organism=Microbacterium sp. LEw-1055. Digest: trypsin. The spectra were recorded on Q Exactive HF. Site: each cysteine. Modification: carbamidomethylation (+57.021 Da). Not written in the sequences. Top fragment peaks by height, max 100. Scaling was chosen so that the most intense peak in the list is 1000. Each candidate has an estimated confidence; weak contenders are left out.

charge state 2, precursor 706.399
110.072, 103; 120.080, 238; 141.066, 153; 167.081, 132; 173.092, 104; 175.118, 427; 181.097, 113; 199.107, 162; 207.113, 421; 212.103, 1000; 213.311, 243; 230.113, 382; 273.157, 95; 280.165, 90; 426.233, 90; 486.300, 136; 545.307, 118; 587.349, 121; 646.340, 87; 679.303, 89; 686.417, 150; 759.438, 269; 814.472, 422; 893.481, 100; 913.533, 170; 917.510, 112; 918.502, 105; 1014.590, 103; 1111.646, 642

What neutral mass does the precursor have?
Taking the proton mass 1.00728 off the m/z and then multiplying by 2 gives 1410.783 Da.

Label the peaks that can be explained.
212.103: b3-H2O, 1111.646: y10, 175.118: y1, 814.472: y7, 230.113: b3, 199.107: internal PT, 141.066: b2-H2O, 686.417: y6, 486.300: y4, 587.349: y5, 181.097: internal PT-H2O, 1014.590: y9, 426.233: internal PTVQ

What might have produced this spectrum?
ASAAPTVQVTPLTR
Confidence in the match: 99%
Alternatives: n/a

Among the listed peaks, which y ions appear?
y1, y4, y5, y6, y7, y9 and y10.